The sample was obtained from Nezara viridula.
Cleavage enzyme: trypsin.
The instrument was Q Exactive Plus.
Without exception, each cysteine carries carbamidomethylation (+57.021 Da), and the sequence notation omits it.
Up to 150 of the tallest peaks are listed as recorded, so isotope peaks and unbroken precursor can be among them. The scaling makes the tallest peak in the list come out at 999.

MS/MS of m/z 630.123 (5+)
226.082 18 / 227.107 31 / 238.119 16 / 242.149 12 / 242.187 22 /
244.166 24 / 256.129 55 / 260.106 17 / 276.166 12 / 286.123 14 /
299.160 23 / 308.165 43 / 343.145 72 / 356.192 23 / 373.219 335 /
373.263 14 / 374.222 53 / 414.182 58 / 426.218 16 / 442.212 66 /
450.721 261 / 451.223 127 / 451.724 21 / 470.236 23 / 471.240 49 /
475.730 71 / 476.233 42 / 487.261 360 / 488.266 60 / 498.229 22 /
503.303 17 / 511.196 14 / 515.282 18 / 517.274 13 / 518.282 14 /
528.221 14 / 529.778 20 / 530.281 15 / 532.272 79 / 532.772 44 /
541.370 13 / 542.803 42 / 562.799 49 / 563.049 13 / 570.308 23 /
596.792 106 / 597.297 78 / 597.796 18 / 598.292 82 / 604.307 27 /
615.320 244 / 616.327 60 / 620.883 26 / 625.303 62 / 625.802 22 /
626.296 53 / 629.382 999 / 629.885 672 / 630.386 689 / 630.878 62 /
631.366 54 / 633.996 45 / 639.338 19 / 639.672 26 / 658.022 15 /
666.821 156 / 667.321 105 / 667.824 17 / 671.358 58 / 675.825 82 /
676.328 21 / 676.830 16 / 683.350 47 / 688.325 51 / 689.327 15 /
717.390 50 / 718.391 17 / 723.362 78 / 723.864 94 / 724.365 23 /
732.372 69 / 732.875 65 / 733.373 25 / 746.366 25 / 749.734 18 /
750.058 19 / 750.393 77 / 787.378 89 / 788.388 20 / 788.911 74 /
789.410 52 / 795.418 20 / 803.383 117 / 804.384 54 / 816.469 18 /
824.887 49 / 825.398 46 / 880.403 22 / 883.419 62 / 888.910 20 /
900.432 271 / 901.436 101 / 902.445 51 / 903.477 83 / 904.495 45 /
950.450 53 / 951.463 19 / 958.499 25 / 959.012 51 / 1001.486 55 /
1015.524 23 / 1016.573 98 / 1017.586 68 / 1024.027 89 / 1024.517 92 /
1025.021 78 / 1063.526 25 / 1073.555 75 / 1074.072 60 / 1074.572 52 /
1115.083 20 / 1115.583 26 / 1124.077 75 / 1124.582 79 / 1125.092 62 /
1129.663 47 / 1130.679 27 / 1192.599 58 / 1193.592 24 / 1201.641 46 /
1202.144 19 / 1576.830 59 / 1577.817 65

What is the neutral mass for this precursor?
Taking the proton mass 1.00728 off the m/z and then multiplying by 5 gives 3145.579 Da.

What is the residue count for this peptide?
The peptide has 28 residues.

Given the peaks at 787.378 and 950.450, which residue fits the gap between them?
The gap amounts to 163.072; the matching residue is tyrosine (Y) at residue mass 163.063.

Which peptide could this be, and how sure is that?
- ALNDHHVYLEGTLLKPNMVTPGMQNPTR [near certain, 99%]

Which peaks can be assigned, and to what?
487.261 = y4+; 373.219 = y3+; 900.432 = y8+; 450.721 = y8++; 615.320 = y5+; 666.821 = b12-H2O++; 451.223 = y8++ M+1; 803.383 = y7+; 596.792 = b10++; 667.321 = b12-H2O++ M+1; 901.436 = y8+ M+1; 723.864 = b13-NH3++; 787.378 = b7+; 1024.027 = b18++; 675.825 = b12++; 598.292 = y5-NH3+; 1124.582 = b20++ M+1; 532.272 = b9++; 597.297 = b10++ M+1; 723.362 = b13-H2O++; 1073.555 = b19++; 1124.077 = b20++; 788.911 = b14++; 343.145 = int PNM; 475.730 = b8++; 732.372 = b13++; 442.212 = y8-NH3++; 732.875 = b13++ M+1; 883.419 = y8-NH3+; 1125.092 = b20++ M+2; 625.303 = b11++; 488.266 = y4+ M+1; 616.327 = y5+ M+1; 1576.830 = b14+; 1192.599 = b22-NH3++; 414.182 = int PGMQ; 256.129 = int TPG; 1001.486 = y9+; 804.384 = y7+ M+1; 950.450 = b8+; 374.222 = y3+ M+1; 789.410 = b14++ M+1; 688.325 = b6+; 902.445 = y8+ M+2; 471.240 = int KPNM; 532.772 = b9++ M+1; 308.165 = y5++; 476.233 = b8++ M+1; 639.672 = b17+++ M+1; 1115.583 = b20-H2O++ M+1; 733.373 = b13++ M+2; 958.499 = b17++; 1063.526 = b9+; 746.366 = y6+; 724.365 = b13-NH3++ M+1; 1015.524 = b18-NH3++; 299.160 = y5-H2O++; 356.192 = y3-NH3+; 470.236 = y4-NH3+; 242.187 = int LK; 625.802 = b11++ M+1; 676.328 = b12++ M+1; 451.724 = y8++ M+2; 788.388 = b7+ M+1; 1115.083 = b20-H2O++; 639.338 = b17+++; 749.734 = b20+++; 597.796 = b10++ M+2; 260.106 = int MQ; 667.824 = b12-H2O++ M+2; 676.830 = b12++ M+2; 238.119 = int TPG-H2O; 689.327 = b6+ M+1; 528.221 = int PGMQN; 286.123 = int PGM; 276.166 = y2+

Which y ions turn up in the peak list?
y2, y3, y4, y5, y6, y7, y8 and y9.

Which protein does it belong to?
Fructose-bisphosphate aldolase (NEZAVI_LOCUS7784, A0A9P0H9V5), residues 216 to 243.